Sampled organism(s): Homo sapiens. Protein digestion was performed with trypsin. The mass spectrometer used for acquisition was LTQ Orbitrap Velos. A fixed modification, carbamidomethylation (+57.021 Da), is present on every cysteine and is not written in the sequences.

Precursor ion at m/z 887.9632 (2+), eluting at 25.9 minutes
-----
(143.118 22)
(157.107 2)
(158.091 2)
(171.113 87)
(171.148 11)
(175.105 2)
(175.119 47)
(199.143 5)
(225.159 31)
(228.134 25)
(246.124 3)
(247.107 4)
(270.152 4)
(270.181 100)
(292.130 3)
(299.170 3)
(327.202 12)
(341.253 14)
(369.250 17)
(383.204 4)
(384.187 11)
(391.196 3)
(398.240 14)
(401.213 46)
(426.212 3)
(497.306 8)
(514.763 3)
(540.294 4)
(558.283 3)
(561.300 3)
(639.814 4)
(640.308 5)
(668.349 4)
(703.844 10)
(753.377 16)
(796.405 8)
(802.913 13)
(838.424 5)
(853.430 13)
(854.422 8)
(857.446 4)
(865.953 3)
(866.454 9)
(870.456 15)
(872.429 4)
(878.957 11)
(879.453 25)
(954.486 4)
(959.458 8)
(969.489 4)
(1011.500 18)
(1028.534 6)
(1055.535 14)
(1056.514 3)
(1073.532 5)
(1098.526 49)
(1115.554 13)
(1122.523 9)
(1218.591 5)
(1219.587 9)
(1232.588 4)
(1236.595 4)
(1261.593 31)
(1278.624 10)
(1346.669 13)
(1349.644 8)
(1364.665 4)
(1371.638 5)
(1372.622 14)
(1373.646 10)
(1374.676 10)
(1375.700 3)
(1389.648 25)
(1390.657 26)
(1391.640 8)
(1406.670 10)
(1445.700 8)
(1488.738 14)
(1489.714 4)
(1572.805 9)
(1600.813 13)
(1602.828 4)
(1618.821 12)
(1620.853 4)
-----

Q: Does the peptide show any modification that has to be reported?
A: The answer is no.

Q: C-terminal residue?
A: Residue: arginine (R).

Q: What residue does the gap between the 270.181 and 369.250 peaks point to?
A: Subtraction gives 99.069, which matches the residue mass of valine (V) (99.068).

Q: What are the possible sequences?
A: VAVVQYSGTGQQRPER
How sure: 0.99

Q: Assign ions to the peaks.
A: 175.12 -> y1 +R, 401.21 -> y3 +PE, 870.46 -> y7, 1028.53 -> y9 +GT, 514.76 -> y9 2+, 1115.55 -> y10 +S, 558.28 -> y10 2+, 1278.62 -> y11 +Y, 639.81 -> y11 2+, 1406.67 -> y12 +Q, 703.84 -> y12 2+, 753.38 -> y13 2+ +V, 802.91 -> y14 2+ +V, 838.42 -> y15 2+ +A, 171.11 -> b2 +VA, 270.18 -> b3 +V, 369.25 -> b4 +V, 497.31 -> b5 +Q, 1218.59 -> b12, 1600.81 -> b15 +RPE, 157.11 -> y1-H2O, 158.09 -> y1-NH3, 383.20 -> y3-H2O, 384.19 -> y3-NH3, 540.29 -> y4-NH3, 668.35 -> y5-NH3, 796.41 -> y6-NH3, 853.43 -> y7-NH3, 954.49 -> y8-NH3, 1011.50 -> y9-NH3, 1098.53 -> y10-NH3, 1261.59 -> y11-NH3, 1389.65 -> y12-NH3, 1488.74 -> y13-NH3, 1073.53 -> b11-NH3, 143.12 -> a2, 341.25 -> a4, 1572.81 -> a15, 878.96 -> prec-H2O 2+, 879.45 -> prec-NH3 2+, 171.15 -> internal VV-CO, 199.14 -> internal VV, 228.13 -> internal VQ, 292.13 -> internal QY, 327.20 -> internal VVQ, 391.20 -> internal VQY, 398.24 -> internal AVVQ, 1390.66 -> y12-NH3 isotope

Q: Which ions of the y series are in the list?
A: y1, y3, y7, y9, y10, y11, y12, y13, y14 and y15.

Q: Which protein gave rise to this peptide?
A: Collagen alpha-1(VI) chain (COL6A1, P12109), residues 873 to 888.

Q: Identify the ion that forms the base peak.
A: The peak at m/z 270.181 comes from b3, that is, the first 3 residues (VAV), charge 1+.